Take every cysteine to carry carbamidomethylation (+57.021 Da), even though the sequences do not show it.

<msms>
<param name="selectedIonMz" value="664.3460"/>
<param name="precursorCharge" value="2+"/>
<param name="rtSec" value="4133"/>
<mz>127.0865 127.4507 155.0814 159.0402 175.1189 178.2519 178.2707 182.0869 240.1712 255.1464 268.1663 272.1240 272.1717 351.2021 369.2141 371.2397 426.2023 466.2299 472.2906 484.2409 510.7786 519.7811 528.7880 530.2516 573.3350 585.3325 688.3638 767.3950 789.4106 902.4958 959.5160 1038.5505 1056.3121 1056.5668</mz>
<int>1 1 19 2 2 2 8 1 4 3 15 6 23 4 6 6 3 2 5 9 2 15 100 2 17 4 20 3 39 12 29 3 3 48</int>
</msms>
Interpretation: (+43.01)-DIPGLTDTTVPR
Probability: 85%
Alternative assignments: something else (confidence 15%)
Modified residues: carbamylation on the N-terminus | Formula: C56H94N16O21 | Intensity explained: 92% | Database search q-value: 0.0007 | Source protein: Small ribosomal subunit protein eS6 (Rps6, P62754) | Location: 120-131 | Neutral mass: 1326.677 Da | Order not fixed by the main ion series: none
Assigned peaks:
175.1189: y1
272.1717: y2
371.2397: y3
472.2906: y4
573.3350: y5
688.3638: y6
789.4106: y7
902.4958: y8
959.5160: y9
1056.5668: y10
528.7880: y10^2
585.3325: y11^2
159.0402: b1
272.1240: b2
426.2023: b4
255.1464: y2-17
1038.5505: y10-18
519.7811: y10-18^2
127.0865: internal-PG-28
155.0814: internal-PG
268.1663: internal-IPG
369.2141: internal-PGLT
484.2409: internal-PGLTD

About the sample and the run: The material is from Mus musculus. Proteins were proteolysed with trypsin. The mass spectrometer used was Orbitrap Fusion Lumos, with HCD as the fragmentation method.